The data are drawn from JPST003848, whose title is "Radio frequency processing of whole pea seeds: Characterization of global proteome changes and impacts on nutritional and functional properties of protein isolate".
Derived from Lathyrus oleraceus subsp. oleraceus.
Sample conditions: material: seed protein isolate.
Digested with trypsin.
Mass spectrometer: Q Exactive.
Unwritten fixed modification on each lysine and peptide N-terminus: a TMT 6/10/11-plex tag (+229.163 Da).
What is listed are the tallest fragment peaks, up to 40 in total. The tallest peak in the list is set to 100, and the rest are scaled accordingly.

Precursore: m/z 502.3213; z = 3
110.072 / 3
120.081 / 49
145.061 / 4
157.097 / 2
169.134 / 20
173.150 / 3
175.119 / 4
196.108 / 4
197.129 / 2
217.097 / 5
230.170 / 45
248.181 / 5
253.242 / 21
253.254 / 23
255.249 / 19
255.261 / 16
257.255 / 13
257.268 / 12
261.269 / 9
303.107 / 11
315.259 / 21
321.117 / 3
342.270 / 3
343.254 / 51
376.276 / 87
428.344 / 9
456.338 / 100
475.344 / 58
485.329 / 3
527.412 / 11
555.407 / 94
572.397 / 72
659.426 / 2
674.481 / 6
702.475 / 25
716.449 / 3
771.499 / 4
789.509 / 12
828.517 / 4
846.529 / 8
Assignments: y1 = 376.276, y2 = 475.344, y3 = 572.397, y4 = 659.426, y5 = 716.449, b1 = 343.254, b2 = 456.338, b3 = 555.407, b4 = 702.475, b5 = 789.509, b6 = 846.529, b5-H2O = 771.499, b6-H2O = 828.517, a1 = 315.259, a2 = 428.344, a3 = 527.412, a4 = 674.481, internal SG = 145.061, internal PV-CO = 169.134, internal PV = 197.129, immonium F = 120.081, intact tag = 230.170
Peptide: IIVFSGSPVK
Estimated probability: 0.99
PTMs: only the fixed ones
Intensity explained: 81%
Bond coverage: 9 of 9
Source protein: 26S proteasome non-ATPase regulatory subunit 4 homolog (KIW84_043059, A0A9D5AU64)
Protein positions: 110-119
Precursor neutral mass: 1503.942 Da
Order not fixed by the main ion series: none